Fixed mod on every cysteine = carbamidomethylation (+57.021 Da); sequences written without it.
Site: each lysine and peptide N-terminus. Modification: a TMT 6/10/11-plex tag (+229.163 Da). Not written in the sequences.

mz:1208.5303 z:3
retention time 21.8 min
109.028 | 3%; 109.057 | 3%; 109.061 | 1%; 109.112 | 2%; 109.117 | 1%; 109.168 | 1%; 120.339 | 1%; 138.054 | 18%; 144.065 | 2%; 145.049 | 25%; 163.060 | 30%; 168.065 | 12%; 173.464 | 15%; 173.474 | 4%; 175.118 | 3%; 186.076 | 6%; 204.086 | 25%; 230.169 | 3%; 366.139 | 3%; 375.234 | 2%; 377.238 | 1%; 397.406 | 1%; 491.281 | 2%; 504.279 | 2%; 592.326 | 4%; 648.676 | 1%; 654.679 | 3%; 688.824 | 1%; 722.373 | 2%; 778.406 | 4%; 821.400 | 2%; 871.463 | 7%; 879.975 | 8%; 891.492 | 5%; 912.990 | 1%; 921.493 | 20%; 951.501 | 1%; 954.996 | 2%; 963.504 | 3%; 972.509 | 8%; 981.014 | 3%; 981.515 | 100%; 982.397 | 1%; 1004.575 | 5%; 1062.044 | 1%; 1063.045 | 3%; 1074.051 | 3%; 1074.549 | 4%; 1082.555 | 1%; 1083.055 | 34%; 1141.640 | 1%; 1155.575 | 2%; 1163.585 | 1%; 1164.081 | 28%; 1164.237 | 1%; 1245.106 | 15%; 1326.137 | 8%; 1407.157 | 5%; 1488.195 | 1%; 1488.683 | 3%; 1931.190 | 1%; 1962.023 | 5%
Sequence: FNTWLLHN(HexNAc2Hex9)ETVR [0.90]
PTMs: an N-glycan of composition HexNAc2Hex9 on N8; Precursor mass error: -1.8 ppm; Explained intensity: 65%; From protein: Uncharacterized protein (CTHT_0003710, G0RZP6); Protein's organism: Chaetomium thermophilum; Observed mass: 3622.569 Da; Residues whose order the peaks leave open: T10-V11
Ions assigned:
ion	m/z
ox HexNAc fragment	138.054
ox HexNAc fragment	144.065
ox HexNAc-2H2O	168.065
y1	175.118
ox HexNAc-H2O	186.076
ox HexNAc	204.086
whole tag	230.169
ox HexHexNAc	366.139
y3	375.234
b1	377.238
b2	491.281
y4	504.279
b3	592.326
Y1³⁺	654.679
Y2³⁺	722.373
b4	778.406
Y0²⁺	879.975
b5	891.492
Y1²⁺	981.515
b6	1004.575
Y2²⁺	1083.055
b7	1141.640
Y3²⁺	1164.081
Y4²⁺	1245.106
Y5²⁺	1326.137
Y1	1962.023

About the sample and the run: Species sampled: Thermochaetoides thermophila. Sample details: strain: CGMCC 3.17990; material: mycelium; medium: CCM medium; time: 3 days growth; temperature: 30, 50 and 55 °C mixed in one TMT set; fraction: 16. The protease here was trypsin. The mass spectrometer used was Q Exactive Plus, with HCD as the fragmentation method.